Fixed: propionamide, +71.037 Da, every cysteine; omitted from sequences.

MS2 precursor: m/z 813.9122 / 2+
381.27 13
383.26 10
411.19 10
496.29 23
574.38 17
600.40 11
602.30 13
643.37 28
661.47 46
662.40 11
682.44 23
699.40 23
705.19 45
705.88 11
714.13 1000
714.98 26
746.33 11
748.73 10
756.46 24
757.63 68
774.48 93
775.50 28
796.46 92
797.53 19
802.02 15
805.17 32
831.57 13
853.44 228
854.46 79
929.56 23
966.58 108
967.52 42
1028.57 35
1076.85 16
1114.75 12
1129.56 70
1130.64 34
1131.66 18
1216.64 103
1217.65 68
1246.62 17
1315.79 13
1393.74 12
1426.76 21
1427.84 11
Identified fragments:
y3 381.27
y4 496.29
b6-H2O 643.37
b6 661.47
b6 isotope 662.40
y5 682.44
y12++ 714.13
b7-H2O 756.46
b7 774.48
b7 isotope 775.50
y6 796.46
y6 isotope 797.53
precursor-H2O++ 805.17
b8 831.57
y7 853.44
y7 isotope 854.46
y8 966.58
y8 isotope 967.52
y9 1129.56
y9 isotope 1130.64
y10 1216.64
y10 isotope 1217.65
b12 1393.74
y12 1426.76
y12 isotope 1427.84
Rank 1: ISPISYIGNWDFSK
Confidence: confident
Molecular formula: C77H111N17O22; Explained intensity: 85%; Cleavages seen: 10 of 13; Neutral mass: 1625.810 Da; Order not shown by the fragments: I1-S2, P3-I4, S13-K14

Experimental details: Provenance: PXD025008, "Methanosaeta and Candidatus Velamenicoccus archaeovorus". Sample conditions: run type: fraction series; organism: Methanosaeta and Candidatus Velamenicoccus archaeovorus (enrichment culture); material: cells; medium: methanogenic medium with limonene as carbon source; extract: 10 000 S pellet (10kS cells); fraction: gel slice 04. The digestion used trypsin. How were the spectra acquired? On LTQ Orbitrap Velos, using CID. MS2 resolution: low (0.5 m/z tolerance).